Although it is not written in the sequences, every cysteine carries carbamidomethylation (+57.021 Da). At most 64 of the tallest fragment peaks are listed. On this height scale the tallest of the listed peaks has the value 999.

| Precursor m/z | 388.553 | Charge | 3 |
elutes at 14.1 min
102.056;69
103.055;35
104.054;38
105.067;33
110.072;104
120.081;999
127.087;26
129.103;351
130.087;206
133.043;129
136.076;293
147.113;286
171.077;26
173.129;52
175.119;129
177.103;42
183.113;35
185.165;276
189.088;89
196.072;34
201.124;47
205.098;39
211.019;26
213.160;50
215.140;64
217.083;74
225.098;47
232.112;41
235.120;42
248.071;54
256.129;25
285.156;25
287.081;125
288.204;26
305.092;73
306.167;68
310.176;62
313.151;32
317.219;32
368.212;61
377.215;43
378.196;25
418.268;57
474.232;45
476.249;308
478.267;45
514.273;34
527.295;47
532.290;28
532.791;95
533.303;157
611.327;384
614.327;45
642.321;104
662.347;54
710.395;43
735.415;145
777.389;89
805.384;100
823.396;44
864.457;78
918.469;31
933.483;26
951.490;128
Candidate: VLSETRPAYK, probability 99%
Modifications: none
Calculated mass: 1162.6346 Da
Protein: Aminopeptidase (LOC116295370, A0A6P8I2F1)
Location: 692-701
Annotation: [(102.056, "E immonium"), (129.103, "y1-H2O"), (130.087, "y1-NH3"), (136.076, "Y immonium"), (147.113, "y1"), (185.165, "a2"), (213.160, "b2"), (310.176, "y2"), (368.212, "y6(2+)"), (474.232, "internal-SETR"), (476.249, "y8(2+)"), (478.267, "y4"), (532.791, "y9(2+)"), (735.415, "y6"), (864.457, "y7"), (933.483, "y8-H2O"), (951.490, "y8")]

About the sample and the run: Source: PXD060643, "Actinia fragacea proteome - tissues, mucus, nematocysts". The sample was prepared from Actinia fragacea. Sample details: extract: SDT buffer protein extract, trypsin digest. Enzyme: trypsin. The instrument in this experiment was Q Exactive HF; ions were fragmented by HCD.